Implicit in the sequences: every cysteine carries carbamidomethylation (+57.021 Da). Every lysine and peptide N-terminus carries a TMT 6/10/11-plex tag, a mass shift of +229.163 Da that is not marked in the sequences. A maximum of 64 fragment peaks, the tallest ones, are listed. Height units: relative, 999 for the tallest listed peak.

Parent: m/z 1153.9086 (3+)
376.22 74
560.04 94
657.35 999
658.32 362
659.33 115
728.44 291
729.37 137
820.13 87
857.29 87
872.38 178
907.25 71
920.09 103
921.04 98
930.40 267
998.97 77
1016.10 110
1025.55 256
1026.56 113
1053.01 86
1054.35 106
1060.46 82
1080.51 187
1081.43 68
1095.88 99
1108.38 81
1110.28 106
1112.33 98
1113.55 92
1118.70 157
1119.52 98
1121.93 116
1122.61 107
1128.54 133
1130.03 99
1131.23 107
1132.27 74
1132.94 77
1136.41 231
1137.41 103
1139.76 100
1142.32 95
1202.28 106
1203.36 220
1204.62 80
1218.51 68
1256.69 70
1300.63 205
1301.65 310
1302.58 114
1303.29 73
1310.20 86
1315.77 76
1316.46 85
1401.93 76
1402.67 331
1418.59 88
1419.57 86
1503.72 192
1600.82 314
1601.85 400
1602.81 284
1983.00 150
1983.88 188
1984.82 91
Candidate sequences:
1. LIDLEDSADVGDQ(deam)PGEVGYSGSPAEAPPSK 60%
Fragment assignments: 376.22 y1 | 657.35 y4 | 728.44 y5 | 1025.55 y8 | 1256.69 y11 | 930.40 y17²⁺ | 1080.51 y20²⁺ | 1130.03 y21²⁺ | 1300.63 b10 | 1601.85 b13 | 1218.51 b22²⁺ | 1301.65 b24²⁺ | 872.38 y16-H2O²⁺ | 1315.77 y25-NH3²⁺ | 658.32 y4 13C | 729.37 y5 13C | 1026.56 y8 13C | 1602.81 b13 13C

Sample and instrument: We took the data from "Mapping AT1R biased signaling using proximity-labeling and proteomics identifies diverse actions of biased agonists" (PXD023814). Taxonomy: Homo sapiens. Conditions of this sample: material: cells (streptavidin-enriched proximity-labeled proteins); genotype: doxycycline-inducible AT1R-APEX overexpression; extract: biotin-streptavidin enrichment; method: TMT multiplexed labeling, Orbitrap. Cleaved with trypsin. Frag. method: CID. Low-resolution MS/MS; allow 0.5 m/z on fragment masses.